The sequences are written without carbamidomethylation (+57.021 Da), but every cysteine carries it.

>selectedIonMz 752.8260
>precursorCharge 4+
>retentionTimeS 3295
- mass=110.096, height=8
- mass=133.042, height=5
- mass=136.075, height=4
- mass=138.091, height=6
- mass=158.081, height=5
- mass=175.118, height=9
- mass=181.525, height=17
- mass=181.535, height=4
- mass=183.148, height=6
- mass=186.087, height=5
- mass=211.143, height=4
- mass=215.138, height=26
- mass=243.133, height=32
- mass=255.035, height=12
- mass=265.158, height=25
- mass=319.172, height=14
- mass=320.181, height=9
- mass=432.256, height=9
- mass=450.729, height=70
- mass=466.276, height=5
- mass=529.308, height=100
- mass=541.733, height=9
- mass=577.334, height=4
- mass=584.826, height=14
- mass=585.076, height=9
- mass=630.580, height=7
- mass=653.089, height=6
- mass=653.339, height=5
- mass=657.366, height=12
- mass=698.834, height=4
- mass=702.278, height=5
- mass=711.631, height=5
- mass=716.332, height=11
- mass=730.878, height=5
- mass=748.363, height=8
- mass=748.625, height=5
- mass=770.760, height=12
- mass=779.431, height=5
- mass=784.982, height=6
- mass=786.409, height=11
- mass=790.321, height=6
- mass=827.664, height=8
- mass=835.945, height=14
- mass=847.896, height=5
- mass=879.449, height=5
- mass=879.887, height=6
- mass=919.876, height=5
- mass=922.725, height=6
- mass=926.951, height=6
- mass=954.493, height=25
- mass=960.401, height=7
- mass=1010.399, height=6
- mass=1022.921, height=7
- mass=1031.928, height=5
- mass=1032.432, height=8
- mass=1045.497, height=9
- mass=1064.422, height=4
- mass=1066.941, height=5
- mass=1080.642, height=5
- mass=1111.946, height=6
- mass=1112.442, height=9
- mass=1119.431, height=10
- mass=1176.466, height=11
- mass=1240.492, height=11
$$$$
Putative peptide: LEYGGQTWHEHCFLCSGCEQPLGSR
Conf.: 0.90
Formula: C128H186N38O41S3
Precursor mass error: -1.7 ppm
Bond coverage: 9 of 24
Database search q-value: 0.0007
Protein match: Four and a half LIM domains protein 3 (FHL3, Q13643)
Location: 115-139
Organism: Homo sapiens
Observed mass: 3007.275 Da
Residues the ladder does not order: L1-E2, Y3-L14, C15-G17, G23-S24
Annotation: C(cam) immonium at 133.042, Y immonium at 136.075, y1 at 175.118, PL-CO internal at 183.148, GQ internal at 186.087, PL internal at 211.143, a2 at 215.138, b2 at 243.133, y5 2+ at 265.158, y3 at 319.172, y6-H2O 2+ at 320.181, y4 at 432.256, y5 at 529.308, y6 at 657.366, y7 at 786.409, b14 2+ at 879.887, y23 3+ at 922.725, y16-NH3 2+ at 960.401, b17-H2O 2+ at 1022.921, b17 2+ at 1031.928, b17 2+ isotope at 1032.432, b18 2+ at 1111.946, b18 2+ isotope at 1112.442, b19 2+ at 1176.466, b20 2+ at 1240.492

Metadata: This one is from Homo sapiens. K562 cells crosslinked with 2 mM DSBSO, FASP LysC/trypsin digestion, DBCO magnetic bead affinity enrichment, SEC fractionation; Aurora 25 cm C18 nanoLC, Orbitrap Eclipse with FAIMS, positive-mode DDA Top10 with stepped HCD. Recorded for this sample: strain: K562; material: whole cells; treatment: in vivo crosslinking with DSBSO; dose: 2 mM DSBSO; extract: DBCO bead affinity enrichment of crosslinked peptides, size exclusion fractionation; fraction: SEC fraction 9. Proteins were cut into peptides with trypsin. Fragmentation was carried out by HCD, with Orbitrap Eclipse as the instrument.